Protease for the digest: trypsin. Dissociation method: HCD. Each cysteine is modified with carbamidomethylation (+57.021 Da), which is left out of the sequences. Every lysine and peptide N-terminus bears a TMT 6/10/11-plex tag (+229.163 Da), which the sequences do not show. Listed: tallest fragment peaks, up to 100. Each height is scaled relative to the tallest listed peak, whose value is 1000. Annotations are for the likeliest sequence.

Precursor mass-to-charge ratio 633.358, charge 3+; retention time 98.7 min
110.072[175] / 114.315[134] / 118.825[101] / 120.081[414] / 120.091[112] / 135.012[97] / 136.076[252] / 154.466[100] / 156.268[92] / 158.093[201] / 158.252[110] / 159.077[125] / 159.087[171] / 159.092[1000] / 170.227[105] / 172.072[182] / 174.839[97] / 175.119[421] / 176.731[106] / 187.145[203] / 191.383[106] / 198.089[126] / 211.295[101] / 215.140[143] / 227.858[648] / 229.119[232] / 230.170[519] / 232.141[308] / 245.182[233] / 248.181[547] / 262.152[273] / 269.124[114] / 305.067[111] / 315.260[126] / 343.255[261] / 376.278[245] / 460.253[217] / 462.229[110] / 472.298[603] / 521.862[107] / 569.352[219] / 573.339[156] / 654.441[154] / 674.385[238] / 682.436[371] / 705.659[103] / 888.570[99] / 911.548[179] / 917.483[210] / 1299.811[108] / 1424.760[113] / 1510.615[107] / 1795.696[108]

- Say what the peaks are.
  y1 (175.119); y2 (232.141); y4 (460.253); y5 (573.339); y6 (674.385); y8 (917.483); b1 (343.255); b2 (472.298); b3 (569.352); b4 (682.436); y1-NH3 (158.093); a1 (315.260); a4 (654.441); immonium W (159.092); tag ion (230.170)

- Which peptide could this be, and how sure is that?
  LQ(deam)PLLDAGWTLVEGR, probability 0.99